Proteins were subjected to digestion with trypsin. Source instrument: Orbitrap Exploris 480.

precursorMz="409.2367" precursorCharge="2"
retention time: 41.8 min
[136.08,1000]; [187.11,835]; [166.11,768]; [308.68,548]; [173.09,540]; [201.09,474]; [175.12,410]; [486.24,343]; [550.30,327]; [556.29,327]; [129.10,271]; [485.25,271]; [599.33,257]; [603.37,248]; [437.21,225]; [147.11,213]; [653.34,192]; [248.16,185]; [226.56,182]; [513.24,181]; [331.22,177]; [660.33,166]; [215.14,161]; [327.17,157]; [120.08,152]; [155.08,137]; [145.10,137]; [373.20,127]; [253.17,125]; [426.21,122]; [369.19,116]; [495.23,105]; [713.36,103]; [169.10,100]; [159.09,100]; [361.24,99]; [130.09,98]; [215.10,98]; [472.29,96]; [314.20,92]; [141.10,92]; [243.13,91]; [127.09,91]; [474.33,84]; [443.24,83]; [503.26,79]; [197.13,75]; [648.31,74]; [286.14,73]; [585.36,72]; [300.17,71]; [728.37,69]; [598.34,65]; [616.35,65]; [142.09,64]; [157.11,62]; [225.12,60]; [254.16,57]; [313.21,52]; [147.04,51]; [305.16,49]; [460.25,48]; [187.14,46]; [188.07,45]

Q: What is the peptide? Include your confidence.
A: DVEILTK, high

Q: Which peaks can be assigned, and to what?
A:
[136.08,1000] [?]; [187.11,835] [a2]; [166.11,768] [?]; [308.68,548] [?]; [173.09,540] [?]; [201.09,474] [?]; [175.12,410] [?]; [486.24,343] [?]; [550.30,327] [?]; [556.29,327] [?]; [129.10,271] [y1-18]; [485.25,271] [?]; [599.33,257] [?]; [603.37,248] [y5]; [437.21,225] [?]; [147.11,213] [y1]; [653.34,192] [?]; [248.16,185] [y2]; [226.56,182] [?]; [513.24,181] [?]; [331.22,177] [?]; [660.33,166] [?]; [215.14,161] [?]; [327.17,157] [?]; [120.08,152] [?]; [155.08,137] [?]; [145.10,137] [?]; [373.20,127] [?]; [253.17,125] [?]; [426.21,122] [?]; [369.19,116] [?]; [495.23,105] [?]; [713.36,103] [?]; [169.10,100] [?]; [159.09,100] [?]; [361.24,99] [y3]; [130.09,98] [y1-17]; [215.10,98] [b2]; [472.29,96] [?]; [314.20,92] [?]; [141.10,92] [?]; [243.13,91] [?]; [127.09,91] [?]; [474.33,84] [y4]; [443.24,83] [?]; [503.26,79] [?]; [197.13,75] [?]; [648.31,74] [?]; [286.14,73] [?]; [585.36,72] [y5-18]; [300.17,71] [?]; [728.37,69] [?]; [598.34,65] [?]; [616.35,65] [?]; [142.09,64] [?]; [157.11,62] [?]; [225.12,60] [?]; [254.16,57] [?]; [313.21,52] [?]; [147.04,51] [?]; [305.16,49] [?]; [460.25,48] [?]; [187.14,46] [?]; [188.07,45] [?]

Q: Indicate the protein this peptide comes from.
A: ATP-dependent Clp protease proteolytic subunit (clpP, H9UD66), residues 146 to 152.

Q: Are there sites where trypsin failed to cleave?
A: Missed sites: 0.

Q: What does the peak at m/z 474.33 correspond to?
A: At m/z 474.33 the ion is y4, which denotes the last 4 residues (ILTK), charge 1+.